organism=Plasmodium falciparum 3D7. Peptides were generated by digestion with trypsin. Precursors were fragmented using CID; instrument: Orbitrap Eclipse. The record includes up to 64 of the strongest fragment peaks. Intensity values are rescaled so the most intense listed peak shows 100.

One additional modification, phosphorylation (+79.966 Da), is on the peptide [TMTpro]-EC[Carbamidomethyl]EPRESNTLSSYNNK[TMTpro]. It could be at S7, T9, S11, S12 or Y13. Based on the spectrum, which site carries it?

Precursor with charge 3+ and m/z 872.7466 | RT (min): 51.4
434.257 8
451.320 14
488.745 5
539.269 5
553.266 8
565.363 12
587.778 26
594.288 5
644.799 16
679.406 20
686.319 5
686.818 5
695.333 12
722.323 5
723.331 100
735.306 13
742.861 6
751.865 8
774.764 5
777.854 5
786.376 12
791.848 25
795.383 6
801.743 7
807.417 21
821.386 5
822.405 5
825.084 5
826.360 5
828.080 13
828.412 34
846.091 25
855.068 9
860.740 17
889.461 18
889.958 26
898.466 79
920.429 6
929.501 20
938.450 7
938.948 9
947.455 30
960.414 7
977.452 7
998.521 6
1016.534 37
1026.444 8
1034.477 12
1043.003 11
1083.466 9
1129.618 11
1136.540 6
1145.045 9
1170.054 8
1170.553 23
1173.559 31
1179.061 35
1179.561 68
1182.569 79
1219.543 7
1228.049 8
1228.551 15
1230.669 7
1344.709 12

The site is S7: [TMTpro]-EC[Carbamidomethyl]EPRES[Phospho]NTLSSYNNK[TMTpro]. Modification at S7 explains y_8+ at 1230.669 and y_9+ at 1344.709; modification at T9 does not. Ion evidence (y_6+ at 1016.534, y_7+ at 1129.618 and y_9+ at 1344.709) fits S7, not S11. On the basis of y_5+ at 929.501, y_6+ at 1016.534 and y_9+ at 1344.709, the site that fits is S7, not S12.

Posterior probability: 99%
Ions assigned: 434.257 b_1+, 451.320 y_1+, 488.745 b_5++, 553.266 b_6++, 565.363 y_2+, 587.778 b_7-H3PO4++, 594.288 b_2+, 644.799 b_8-H3PO4++, 679.406 y_3+, 695.333 a_3+, 723.331 b_3+, 735.306 b_9-H2O++, 751.865 b_10-H3PO4++, 791.848 b_10-H2O++, 795.383 b_11-H3PO4++, 898.466 y_13-H3PO4++, 920.429 b_13-H3PO4++, 929.501 y_5+, 938.450 y_13-H2O++, 938.948 y_13-NH3++, 947.455 y_13++, 960.414 b_13-H2O++, 977.452 b_14-H3PO4++, 998.521 y_6-H2O+, 1016.534 y_6+, 1026.444 b_14++, 1034.477 b_15-H3PO4++, 1043.003 y_15-H3PO4++, 1083.466 b_15++, 1129.618 y_7+, 1230.669 y_8+, 1344.709 y_9+